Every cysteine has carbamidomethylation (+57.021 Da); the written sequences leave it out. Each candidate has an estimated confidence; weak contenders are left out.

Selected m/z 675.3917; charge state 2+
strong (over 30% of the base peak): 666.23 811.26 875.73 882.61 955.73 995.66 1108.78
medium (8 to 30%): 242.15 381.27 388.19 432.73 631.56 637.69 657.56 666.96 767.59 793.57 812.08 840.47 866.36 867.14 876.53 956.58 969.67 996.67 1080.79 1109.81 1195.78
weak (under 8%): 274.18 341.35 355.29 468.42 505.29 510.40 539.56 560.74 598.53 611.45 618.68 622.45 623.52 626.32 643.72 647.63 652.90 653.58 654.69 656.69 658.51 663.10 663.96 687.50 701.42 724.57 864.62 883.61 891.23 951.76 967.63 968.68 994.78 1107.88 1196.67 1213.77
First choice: R[Label:13C(6)15N(4)]VDELTSALISK[Label:13C(6)15N(2)] - very high
Modified residues: a heavy SILAC label on R1 and a heavy SILAC label on K12 | Chemical formula: C45[13C]12H102N10[15N]6O20 | Theoretical neutral mass: 1348.7681 Da | Precursor mass error: +0.6 ppm | Bond coverage: 9 of 11 | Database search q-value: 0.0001 | Protein match: DEAD-box ATP-dependent RNA helicase CshA (cshA, Q99SH6) | Position in protein: 252-263 | Species: Staphylococcus aureus | Precursor neutral mass: 1348.769 Da | Residues whose order the peaks leave open: R1-D3
Ions assigned:
m/z 242.15: y2
m/z 355.29: y3
m/z 468.42: y4
m/z 539.56: y5
m/z 840.47: y8
m/z 969.67: y9
m/z 381.27: b3
m/z 510.40: b4
m/z 623.52: b5
m/z 724.57: b6
m/z 811.26: b7
m/z 882.61: b8
m/z 995.66: b9
m/z 1108.78: b10
m/z 1195.78: b11
m/z 951.76: y9-H2O
m/z 793.57: b7-H2O
m/z 864.62: b8-H2O
m/z 967.63: a9
m/z 1080.79: a10
m/z 666.23: precursor-H2O++
m/z 812.08: b7 13C
m/z 883.61: b8 13C
m/z 996.67: b9 13C
m/z 1109.81: b10 13C
m/z 1196.67: b11 13C

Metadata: The sample was sourced from Staphylococcus aureus subsp. aureus str. Newman. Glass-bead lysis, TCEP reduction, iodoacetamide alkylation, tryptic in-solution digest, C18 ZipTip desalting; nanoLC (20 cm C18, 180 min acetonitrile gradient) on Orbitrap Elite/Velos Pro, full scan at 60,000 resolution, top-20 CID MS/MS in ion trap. Protein digestion was performed with trypsin. The fragmentation method was CID. Expect fragment mass errors of up to 0.5 m/z.